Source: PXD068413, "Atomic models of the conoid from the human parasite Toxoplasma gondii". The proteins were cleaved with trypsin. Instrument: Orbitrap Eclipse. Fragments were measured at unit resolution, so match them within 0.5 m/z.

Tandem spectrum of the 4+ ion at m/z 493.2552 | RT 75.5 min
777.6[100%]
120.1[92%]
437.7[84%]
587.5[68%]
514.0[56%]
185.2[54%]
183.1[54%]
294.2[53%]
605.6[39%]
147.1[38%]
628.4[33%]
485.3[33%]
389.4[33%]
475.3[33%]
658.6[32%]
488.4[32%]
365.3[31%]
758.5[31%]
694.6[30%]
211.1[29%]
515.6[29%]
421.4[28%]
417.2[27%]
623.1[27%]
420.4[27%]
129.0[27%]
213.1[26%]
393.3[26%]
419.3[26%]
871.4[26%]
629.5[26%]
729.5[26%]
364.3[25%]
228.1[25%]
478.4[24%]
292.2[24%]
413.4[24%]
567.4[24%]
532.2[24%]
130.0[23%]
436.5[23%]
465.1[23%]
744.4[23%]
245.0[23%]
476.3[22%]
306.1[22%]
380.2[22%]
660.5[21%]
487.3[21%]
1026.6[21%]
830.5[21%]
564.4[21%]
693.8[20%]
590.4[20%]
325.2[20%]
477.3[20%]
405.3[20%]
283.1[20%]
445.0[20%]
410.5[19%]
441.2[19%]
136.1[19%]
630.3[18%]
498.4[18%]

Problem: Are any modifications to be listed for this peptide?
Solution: Nope.

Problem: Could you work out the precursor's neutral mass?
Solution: Neutral mass: 1968.992 Da; formula: (m/z − 1.00728) × 4.

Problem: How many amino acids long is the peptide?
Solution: The peptide has 19 residues.

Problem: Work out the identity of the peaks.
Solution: 120.1 = imm. F; 587.5 = y10++; 514.0 = y9++; 147.1 = y1+; 485.3 = b5+; 658.6 = y12++; 211.1 = b2-NH3+; 623.1 = y11++; 228.1 = b2+; 478.4 = y8++; 1026.6 = y9+; 693.8 = y13++; 590.4 = y5+

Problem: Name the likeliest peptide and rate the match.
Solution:
#1 NLAGEVAAAFADIHGEEKK (confidence 0.99)

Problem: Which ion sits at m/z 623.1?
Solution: m/z 623.1, ion y11++, the last 11 residues (AFADIHGEEKK), charge 2+.